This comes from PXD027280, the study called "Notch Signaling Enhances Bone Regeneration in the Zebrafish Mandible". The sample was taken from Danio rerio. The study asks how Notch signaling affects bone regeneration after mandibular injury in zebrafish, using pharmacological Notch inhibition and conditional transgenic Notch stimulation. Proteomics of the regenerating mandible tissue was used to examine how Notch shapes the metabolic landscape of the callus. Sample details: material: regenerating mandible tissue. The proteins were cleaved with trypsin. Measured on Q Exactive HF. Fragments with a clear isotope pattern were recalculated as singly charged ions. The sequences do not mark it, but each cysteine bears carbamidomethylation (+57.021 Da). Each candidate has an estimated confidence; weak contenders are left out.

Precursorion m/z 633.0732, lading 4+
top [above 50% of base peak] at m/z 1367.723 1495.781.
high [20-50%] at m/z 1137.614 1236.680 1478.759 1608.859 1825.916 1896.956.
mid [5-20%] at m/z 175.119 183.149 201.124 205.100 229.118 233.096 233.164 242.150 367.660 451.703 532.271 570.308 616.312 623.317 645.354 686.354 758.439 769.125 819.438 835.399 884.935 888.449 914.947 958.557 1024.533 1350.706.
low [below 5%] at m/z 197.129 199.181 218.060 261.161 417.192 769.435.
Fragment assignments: 175.119 is y1, 205.100 is a2, 218.060 is int(GC), 233.096 is b2, 242.150 is int(IQ), 686.354 is b7-H2O, 1024.533 is y8, 1137.614 is y9, 1236.680 is y10, 1350.706 is y11-NH3, 1367.723 is y11, 1478.759 is y12-NH3, 1495.781 is y12, 1608.859 is y13, 1825.916 is y15, 1896.956 is y16
Best match: MTTSVLAGCIQMVLGQIEEHRR (almost certain, 99%)
Modifications: only the fixed ones | Molecular formula: C105H181N33O33S3 | Monoisotopic mass: 2528.2662 Da | Precursor mass error: -1.0 ppm | Bonds covered: 10 of 21 | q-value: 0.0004 | Source protein: Cullin-9 isoform X1 (cul9, A0AC58H3W0) | Protein's organism: Danio rerio | Observed mass: 2528.264 Da